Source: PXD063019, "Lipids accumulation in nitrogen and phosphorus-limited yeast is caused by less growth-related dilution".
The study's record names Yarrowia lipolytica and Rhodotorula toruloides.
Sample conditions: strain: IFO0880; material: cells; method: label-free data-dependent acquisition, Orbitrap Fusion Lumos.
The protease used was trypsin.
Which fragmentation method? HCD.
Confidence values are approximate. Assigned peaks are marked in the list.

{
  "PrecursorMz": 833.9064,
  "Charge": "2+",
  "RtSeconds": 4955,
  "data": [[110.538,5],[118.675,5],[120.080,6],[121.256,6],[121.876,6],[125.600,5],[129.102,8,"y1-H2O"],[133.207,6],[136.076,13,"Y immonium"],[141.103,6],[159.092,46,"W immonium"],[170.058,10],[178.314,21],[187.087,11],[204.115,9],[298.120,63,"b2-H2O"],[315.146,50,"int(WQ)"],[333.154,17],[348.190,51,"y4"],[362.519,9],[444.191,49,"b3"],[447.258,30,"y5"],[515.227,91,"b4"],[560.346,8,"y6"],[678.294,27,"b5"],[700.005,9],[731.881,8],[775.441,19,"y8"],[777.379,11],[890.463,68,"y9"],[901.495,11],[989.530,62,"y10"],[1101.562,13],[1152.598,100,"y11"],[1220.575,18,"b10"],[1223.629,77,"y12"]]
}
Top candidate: (+42.01)-SWQAYVDTNLVGSGK - very strong, 99%
Precursor error: -1.0 ppm
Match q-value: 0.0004
Precursor neutral mass: 1665.798 Da
Residues the ladder does not order: S1-Q3, T8-N9, G12-K15